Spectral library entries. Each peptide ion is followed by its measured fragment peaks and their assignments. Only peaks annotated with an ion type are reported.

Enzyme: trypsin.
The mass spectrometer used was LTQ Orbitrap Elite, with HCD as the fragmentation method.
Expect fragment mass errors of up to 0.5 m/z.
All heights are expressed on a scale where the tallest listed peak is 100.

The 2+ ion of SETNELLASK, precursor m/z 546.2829
BEGIN PEAKS
129.09,13.54 "y_1-18"
147.12,16.00 "y_1"
189.09,82.71 "a_2"
216.18,13.13 "y_2-18"
217.10,71.00 "b_2"
234.16,33.03 "y_2"
305.21,38.77 "y_3"
318.10,10.31 "b_3"
418.24,35.18 "y_4"
429.44,13.90 "y_8-18^2+"
438.38,18.57 "y_8^2+"
531.42,27.88 "y_5"
537.45,51.32 "prec-18^2+"
642.45,6.41 "y_6-18"
660.41,25.51 "y_6"
661.39,7.82 "y_6 13C"
774.52,29.37 "y_7"
775.45,12.62 "y_7 13C"
875.53,100.00 "y_8"
876.55,45.12 "y_8 13C"
END PEAKS
Est. probability: 99%

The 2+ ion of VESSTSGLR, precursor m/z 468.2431
BEGIN PEAKS
175.11,5.39 "y_1"
201.11,50.63 "a_2"
229.11,39.01 "b_2"
271.20,1.95 "y_2-17"
298.22,2.66 "b_3-18"
316.22,4.65 "b_3"
345.17,5.50 "y_3"
415.16,2.49 "y_4-17"
432.25,12.13 "y_4"
459.37,5.35 "prec-18^2+"
516.27,1.86 "y_5-17"
533.29,8.29 "y_5"
534.26,2.37 "y_5 13C"
620.42,11.90 "y_6"
621.41,5.55 "y_6 13C"
689.35,6.14 "y_7-18"
707.42,100.00 "y_7"
708.36,28.39 "y_7 13C"
818.44,8.88 "y_8-18"
836.49,21.15 "y_8"
837.46,7.58 "y_8 13C"
END PEAKS
Est. probability: 99%

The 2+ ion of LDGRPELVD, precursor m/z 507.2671
BEGIN PEAKS
134.04,16.63 "y_1"
201.18,9.21 "a_2"
229.09,9.60 "b_2"
233.16,23.30 "y_2"
384.33,5.98 "y_7-18^2+"
391.32,20.67 "b_7^2+"
442.33,9.81 "b_4"
668.36,45.70 "b_6"
669.36,12.76 "b_6 13C"
753.48,11.68 "a_7"
767.41,11.13 "y_7-18"
781.47,100.00 "b_7"
782.46,33.35 "b_7 13C"
785.45,17.71 "y_7"
786.44,6.48 "y_7 13C"
880.51,15.15 "b_8"
881.58,6.54 "b_8 13C"
900.49,16.02 "y_8"
901.51,8.14 "y_8 13C"
END PEAKS
Est. probability: 99%